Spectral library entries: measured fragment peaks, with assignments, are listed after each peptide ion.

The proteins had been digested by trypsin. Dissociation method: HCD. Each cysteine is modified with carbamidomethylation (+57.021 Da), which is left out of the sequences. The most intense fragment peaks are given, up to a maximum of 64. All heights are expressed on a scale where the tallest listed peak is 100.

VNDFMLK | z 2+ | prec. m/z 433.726
[
#1 peak_mz = 147.113, height = 45, label = y(1)
#2 peak_mz = 149.023, height = 4
#3 peak_mz = 169.097, height = 25
#4 peak_mz = 175.119, height = 12
#5 peak_mz = 180.064, height = 4
#6 peak_mz = 180.102, height = 7
#7 peak_mz = 185.165, height = 27
#8 peak_mz = 186.124, height = 8, label = a(2)
#9 peak_mz = 197.091, height = 21, label = b(2)-NH3
#10 peak_mz = 199.180, height = 19
#11 peak_mz = 201.123, height = 14
#12 peak_mz = 208.954, height = 3
#13 peak_mz = 210.950, height = 12
#14 peak_mz = 213.159, height = 12
#15 peak_mz = 214.118, height = 14, label = b(2)
#16 peak_mz = 217.137, height = 9
#17 peak_mz = 230.077, height = 25
#18 peak_mz = 235.107, height = 15
#19 peak_mz = 242.186, height = 10, label = y(2)-H2O
#20 peak_mz = 245.132, height = 4
#21 peak_mz = 246.157, height = 4
#22 peak_mz = 251.122, height = 4
#23 peak_mz = 260.197, height = 61, label = y(2)
#24 peak_mz = 263.102, height = 36
#25 peak_mz = 279.116, height = 10
#26 peak_mz = 302.154, height = 4
#27 peak_mz = 329.147, height = 9, label = b(3)
#28 peak_mz = 332.125, height = 4
#29 peak_mz = 345.670, height = 12
#30 peak_mz = 359.192, height = 11
#31 peak_mz = 360.120, height = 19
#32 peak_mz = 367.163, height = 4
#33 peak_mz = 369.239, height = 20
#34 peak_mz = 372.157, height = 4
#35 peak_mz = 377.146, height = 100, label = int(NDF)
#36 peak_mz = 378.243, height = 33
#37 peak_mz = 387.271, height = 8
#38 peak_mz = 391.238, height = 39, label = y(3)
#39 peak_mz = 394.143, height = 26, label = int(DFM)
#40 peak_mz = 395.202, height = 7
#41 peak_mz = 422.241, height = 8
#42 peak_mz = 431.194, height = 11
#43 peak_mz = 431.694, height = 15
#44 peak_mz = 466.241, height = 20
#45 peak_mz = 488.236, height = 18
#46 peak_mz = 491.162, height = 16
#47 peak_mz = 500.358, height = 8
#48 peak_mz = 508.185, height = 25, label = int(NDFM)
#49 peak_mz = 538.307, height = 40, label = y(4)
#50 peak_mz = 576.250, height = 3
#51 peak_mz = 601.404, height = 12
#52 peak_mz = 603.299, height = 9
#53 peak_mz = 640.414, height = 4
#54 peak_mz = 653.333, height = 48, label = y(5)
#55 peak_mz = 658.426, height = 42
#56 peak_mz = 690.332, height = 16
#57 peak_mz = 714.360, height = 9
#58 peak_mz = 733.340, height = 7
#59 peak_mz = 750.349, height = 51, label = y(6)-NH3
#60 peak_mz = 755.477, height = 21
#61 peak_mz = 767.375, height = 97, label = y(6)
#62 peak_mz = 767.510, height = 4
#63 peak_mz = 769.371, height = 19
#64 peak_mz = 862.379, height = 29
]
Probability correct: 99%

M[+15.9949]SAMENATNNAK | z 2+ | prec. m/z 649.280
[
#1 peak_mz = 143.081, height = 5
#2 peak_mz = 147.112, height = 5, label = y(1)
#3 peak_mz = 171.076, height = 9, label = b(2)-CH4SO
#4 peak_mz = 175.120, height = 5
#5 peak_mz = 184.071, height = 8
#6 peak_mz = 185.131, height = 4
#7 peak_mz = 207.079, height = 26, label = a(2)
#8 peak_mz = 209.102, height = 11
#9 peak_mz = 217.063, height = 5, label = b(2)-H2O
#10 peak_mz = 218.150, height = 6, label = y(2)
#11 peak_mz = 224.103, height = 6
#12 peak_mz = 235.074, height = 92, label = b(2)
#13 peak_mz = 242.113, height = 10, label = b(3)-CH4SO
#14 peak_mz = 261.091, height = 6, label = int(ME)
#15 peak_mz = 277.748, height = 6
#16 peak_mz = 278.119, height = 5, label = a(3)
#17 peak_mz = 288.100, height = 6, label = b(3)-H2O
#18 peak_mz = 306.110, height = 76, label = b(3)
#19 peak_mz = 310.154, height = 5
#20 peak_mz = 332.193, height = 6, label = y(3)
#21 peak_mz = 429.208, height = 9, label = y(4)-NH3
#22 peak_mz = 446.238, height = 26, label = y(4)
#23 peak_mz = 547.283, height = 40, label = y(5)
#24 peak_mz = 585.336, height = 100
#25 peak_mz = 618.323, height = 23, label = y(6)
#26 peak_mz = 669.393, height = 7
#27 peak_mz = 715.339, height = 6, label = y(7)-NH3
#28 peak_mz = 732.360, height = 50, label = y(7)
#29 peak_mz = 843.393, height = 10, label = y(8)-H2O
#30 peak_mz = 844.386, height = 10, label = y(8)-NH3
#31 peak_mz = 861.404, height = 56, label = y(8)
#32 peak_mz = 975.437, height = 9
#33 peak_mz = 992.440, height = 41, label = y(9)
#34 peak_mz = 993.455, height = 25
#35 peak_mz = 1047.446, height = 7
#36 peak_mz = 1063.475, height = 42, label = y(10)
#37 peak_mz = 1150.509, height = 11, label = y(11)
]
Probability correct: 99%

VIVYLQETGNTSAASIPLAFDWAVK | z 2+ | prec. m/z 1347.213
[
#1 peak_mz = 185.165, height = 7, label = a(2)
#2 peak_mz = 213.160, height = 16, label = b(2)
#3 peak_mz = 242.149, height = 3, label = int(LQ)
#4 peak_mz = 246.180, height = 2, label = y(2)
#5 peak_mz = 249.160, height = 4, label = int(YL-CO)
#6 peak_mz = 263.139, height = 3, label = int(VY)
#7 peak_mz = 277.155, height = 3, label = int(YL)
#8 peak_mz = 282.180, height = 3, label = int(PLA)
#9 peak_mz = 312.228, height = 20, label = b(3)
#10 peak_mz = 317.219, height = 3, label = y(3)
#11 peak_mz = 371.191, height = 2, label = int(LQE)
#12 peak_mz = 373.151, height = 2, label = int(DWA)
#13 peak_mz = 376.224, height = 10, label = int(IVY)
#14 peak_mz = 404.218, height = 2
#15 peak_mz = 405.218, height = 2
#16 peak_mz = 447.297, height = 8, label = a(4)
#17 peak_mz = 475.292, height = 15, label = b(4)
#18 peak_mz = 489.310, height = 4, label = int(IVYL)
#19 peak_mz = 503.297, height = 23, label = y(4)
#20 peak_mz = 520.221, height = 6, label = int(AFDW)
#21 peak_mz = 534.255, height = 4, label = int(YLQE)
#22 peak_mz = 544.277, height = 15, label = int(PLAFD)
#23 peak_mz = 588.377, height = 8, label = b(5)
#24 peak_mz = 603.354, height = 3
#25 peak_mz = 617.367, height = 2
#26 peak_mz = 618.326, height = 11, label = y(5)
#27 peak_mz = 672.305, height = 2
#28 peak_mz = 702.359, height = 3
#29 peak_mz = 716.438, height = 3, label = b(6)
#30 peak_mz = 730.361, height = 3
#31 peak_mz = 732.387, height = 3
#32 peak_mz = 746.400, height = 2
#33 peak_mz = 765.391, height = 11, label = y(6)
#34 peak_mz = 801.392, height = 10
#35 peak_mz = 836.428, height = 13, label = y(7)
#36 peak_mz = 837.445, height = 3
#37 peak_mz = 845.478, height = 9, label = b(7)
#38 peak_mz = 896.391, height = 2
#39 peak_mz = 900.461, height = 7
#40 peak_mz = 901.470, height = 7
#41 peak_mz = 946.526, height = 3, label = b(8)
#42 peak_mz = 949.509, height = 2, label = y(8)
#43 peak_mz = 984.521, height = 3
#44 peak_mz = 1046.566, height = 100, label = y(9)
#45 peak_mz = 1159.663, height = 8, label = y(10)
#46 peak_mz = 1160.635, height = 3
#47 peak_mz = 1218.629, height = 3, label = b(11)
#48 peak_mz = 1219.650, height = 3
#49 peak_mz = 1226.562, height = 3
#50 peak_mz = 1246.684, height = 11, label = y(11)
#51 peak_mz = 1317.717, height = 14, label = y(12)
#52 peak_mz = 1388.750, height = 6, label = y(13)
#53 peak_mz = 1389.756, height = 7, label = y(13) M+1
#54 peak_mz = 1406.685, height = 3
#55 peak_mz = 1429.680, height = 2
#56 peak_mz = 1475.789, height = 12, label = y(14)
#57 peak_mz = 1477.829, height = 3
#58 peak_mz = 1576.843, height = 7, label = y(15)
#59 peak_mz = 1747.897, height = 12, label = y(17)
#60 peak_mz = 1749.948, height = 6
#61 peak_mz = 1848.962, height = 9, label = y(18)
#62 peak_mz = 1849.938, height = 9
#63 peak_mz = 1977.986, height = 3, label = y(19)
#64 peak_mz = 2107.053, height = 3
]
Probability correct: 99%

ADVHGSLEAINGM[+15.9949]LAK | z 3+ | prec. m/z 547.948
[
#1 peak_mz = 147.113, height = 24, label = y(1)
#2 peak_mz = 157.133, height = 14, label = int(AI-CO)
#3 peak_mz = 185.128, height = 4, label = int(AI)
#4 peak_mz = 189.087, height = 4
#5 peak_mz = 195.088, height = 4, label = int(HG)
#6 peak_mz = 197.129, height = 17
#7 peak_mz = 199.072, height = 5
#8 peak_mz = 201.123, height = 5, label = y(2)-NH3
#9 peak_mz = 215.139, height = 26, label = int(LE-CO)
#10 peak_mz = 218.150, height = 11, label = y(2)
#11 peak_mz = 225.123, height = 8, label = int(LE-H2O)
#12 peak_mz = 229.118, height = 4
#13 peak_mz = 243.132, height = 4, label = int(LE)
#14 peak_mz = 244.165, height = 4
#15 peak_mz = 255.109, height = 9
#16 peak_mz = 270.182, height = 10
#17 peak_mz = 294.182, height = 5
#18 peak_mz = 302.081, height = 5
#19 peak_mz = 319.106, height = 14, label = int(NGM[+15.9949])
#20 peak_mz = 326.674, height = 16
#21 peak_mz = 331.234, height = 14, label = y(3)
#22 peak_mz = 381.213, height = 14
#23 peak_mz = 395.203, height = 11, label = a(4)
#24 peak_mz = 405.190, height = 4, label = b(8)^2
#25 peak_mz = 417.707, height = 4
#26 peak_mz = 423.196, height = 25, label = b(4)
#27 peak_mz = 441.201, height = 5
#28 peak_mz = 452.225, height = 8, label = a(5)
#29 peak_mz = 471.294, height = 17, label = y(5)-CH4SO
#30 peak_mz = 480.221, height = 13, label = b(5)
#31 peak_mz = 535.290, height = 32, label = y(5)
#32 peak_mz = 565.310, height = 11
#33 peak_mz = 567.243, height = 26, label = b(6)
#34 peak_mz = 567.335, height = 15
#35 peak_mz = 568.311, height = 13
#36 peak_mz = 585.336, height = 63, label = y(6)-CH4SO
#37 peak_mz = 623.317, height = 13
#38 peak_mz = 632.302, height = 15, label = y(6)-NH3
#39 peak_mz = 638.355, height = 23
#40 peak_mz = 649.333, height = 100, label = y(6)
#41 peak_mz = 652.342, height = 11, label = a(7)
#42 peak_mz = 662.327, height = 19, label = b(7)-H2O
#43 peak_mz = 680.333, height = 27, label = b(7)
#44 peak_mz = 694.354, height = 9
#45 peak_mz = 698.431, height = 8
#46 peak_mz = 714.344, height = 31
#47 peak_mz = 737.358, height = 26
#48 peak_mz = 738.350, height = 11
#49 peak_mz = 739.401, height = 15
#50 peak_mz = 762.414, height = 22, label = y(7)
#51 peak_mz = 769.453, height = 9, label = y(8)-CH4SO
#52 peak_mz = 781.381, height = 4, label = a(8)
#53 peak_mz = 809.378, height = 70, label = b(8)
#54 peak_mz = 833.452, height = 14, label = y(8)
#55 peak_mz = 834.434, height = 10
#56 peak_mz = 838.402, height = 15
#57 peak_mz = 852.423, height = 8, label = a(9)
#58 peak_mz = 854.424, height = 34
#59 peak_mz = 862.405, height = 11, label = b(9)-H2O
#60 peak_mz = 880.415, height = 76, label = b(9)
#61 peak_mz = 882.430, height = 10
#62 peak_mz = 884.453, height = 9
#63 peak_mz = 921.447, height = 4
#64 peak_mz = 948.485, height = 4
]
Probability correct: 99%

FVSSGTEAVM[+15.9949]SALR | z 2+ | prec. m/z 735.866
[
#1 peak_mz = 143.117, height = 9, label = int(AV-CO)
#2 peak_mz = 147.075, height = 3, label = int(SS-CO)
#3 peak_mz = 171.113, height = 13, label = int(AV)
#4 peak_mz = 175.071, height = 3, label = int(SS)
#5 peak_mz = 175.119, height = 14, label = y(1)
#6 peak_mz = 183.149, height = 3
#7 peak_mz = 219.149, height = 100, label = a(2)
#8 peak_mz = 235.076, height = 4, label = int(M[+15.9949]S)
#9 peak_mz = 242.150, height = 3
#10 peak_mz = 247.144, height = 39, label = b(2)
#11 peak_mz = 261.156, height = 4
#12 peak_mz = 288.202, height = 5, label = y(2)
#13 peak_mz = 315.129, height = 4
#14 peak_mz = 316.164, height = 6, label = b(3)-H2O
#15 peak_mz = 334.177, height = 9, label = b(3)
#16 peak_mz = 391.198, height = 4
#17 peak_mz = 444.174, height = 3
#18 peak_mz = 446.273, height = 17, label = y(4)
#19 peak_mz = 450.220, height = 3
#20 peak_mz = 502.280, height = 3
#21 peak_mz = 515.209, height = 3
#22 peak_mz = 516.763, height = 3, label = y(10)-H2O^2
#23 peak_mz = 527.991, height = 3
#24 peak_mz = 529.308, height = 9, label = y(5)-CH4SO
#25 peak_mz = 593.308, height = 19, label = y(5)
#26 peak_mz = 594.792, height = 3
#27 peak_mz = 614.278, height = 3
#28 peak_mz = 619.344, height = 7
#29 peak_mz = 628.380, height = 11, label = y(6)-CH4SO
#30 peak_mz = 648.295, height = 3
#31 peak_mz = 649.314, height = 4
#32 peak_mz = 674.308, height = 3
#33 peak_mz = 692.376, height = 17, label = y(6)
#34 peak_mz = 699.414, height = 15, label = y(7)-CH4SO
#35 peak_mz = 703.362, height = 3
#36 peak_mz = 747.396, height = 3
#37 peak_mz = 750.386, height = 9
#38 peak_mz = 762.399, height = 3
#39 peak_mz = 763.413, height = 33, label = y(7)
#40 peak_mz = 763.535, height = 3
#41 peak_mz = 828.461, height = 19, label = y(8)-CH4SO
#42 peak_mz = 876.437, height = 3
#43 peak_mz = 877.439, height = 3
#44 peak_mz = 878.435, height = 4, label = b(9)
#45 peak_mz = 892.456, height = 21, label = y(8)
#46 peak_mz = 929.504, height = 8, label = y(9)-CH4SO
#47 peak_mz = 977.514, height = 4
#48 peak_mz = 986.529, height = 22, label = y(10)-CH4SO
#49 peak_mz = 993.498, height = 15, label = y(9)
#50 peak_mz = 1050.518, height = 25, label = y(10)
#51 peak_mz = 1073.562, height = 23, label = y(11)-CH4SO
#52 peak_mz = 1086.572, height = 12
#53 peak_mz = 1087.580, height = 13
#54 peak_mz = 1124.582, height = 3
#55 peak_mz = 1137.549, height = 22, label = y(11)
#56 peak_mz = 1140.568, height = 4
#57 peak_mz = 1142.586, height = 10
#58 peak_mz = 1160.589, height = 69, label = y(12)-CH4SO
#59 peak_mz = 1206.570, height = 9, label = y(12)-H2O
#60 peak_mz = 1207.583, height = 11, label = y(12)-H2O M+1
#61 peak_mz = 1210.592, height = 4
#62 peak_mz = 1224.590, height = 61, label = y(12)
#63 peak_mz = 1228.599, height = 8
#64 peak_mz = 1407.524, height = 3
]
Probability correct: 99%